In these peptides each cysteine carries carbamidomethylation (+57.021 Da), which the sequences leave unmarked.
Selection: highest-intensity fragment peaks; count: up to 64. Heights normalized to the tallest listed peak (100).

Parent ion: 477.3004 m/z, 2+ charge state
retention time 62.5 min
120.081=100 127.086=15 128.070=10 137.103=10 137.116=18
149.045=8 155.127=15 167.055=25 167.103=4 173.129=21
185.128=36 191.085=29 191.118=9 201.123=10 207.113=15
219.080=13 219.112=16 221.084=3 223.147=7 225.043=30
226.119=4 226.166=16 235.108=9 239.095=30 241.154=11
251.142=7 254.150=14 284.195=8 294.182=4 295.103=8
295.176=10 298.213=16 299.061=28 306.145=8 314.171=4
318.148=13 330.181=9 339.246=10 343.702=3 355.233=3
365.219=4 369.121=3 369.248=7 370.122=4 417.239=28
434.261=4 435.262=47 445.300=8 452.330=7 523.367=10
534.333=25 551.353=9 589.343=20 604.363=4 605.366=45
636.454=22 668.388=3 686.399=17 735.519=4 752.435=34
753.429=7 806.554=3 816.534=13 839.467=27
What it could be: {"M(ox)AVLALLAK(+8)": 0.90}
Modifications: oxidation on M1 and a heavy SILAC label on K9 | Chemical formula: C37[13C]6H80N8[15N]2O11S | Matched intensity: 20% | Bonds covered: 8 of 8 | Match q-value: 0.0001 | Measured neutral mass: 952.586 Da
Peak annotations:
- 137.116: y1-H2O
- 155.127: y1
- 191.085: a2
- 219.080: b2
- 226.166: y2
- 254.150: b3-CH4SO
- 318.148: b3
- 339.246: y3
- 445.300: p-CH4SO++
- 452.330: y4
- 523.367: y5
- 551.353: b6-CH4SO
- 636.454: y6
- 735.519: y7
- 806.554: y8

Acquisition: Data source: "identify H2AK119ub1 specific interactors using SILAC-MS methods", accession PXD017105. Material from Homo sapiens was analysed. Conditions of this sample: strain: HEK293T; material: nuclear extract pull-down; extract: mononucleosome pull-down, in-gel digest; bait: H2AK119ub1 mononucleosome and unmodified H2A mononucleosome mixed. The digest was prepared with trypsin. MS2 spectra: HCD, acquired on Q Exactive.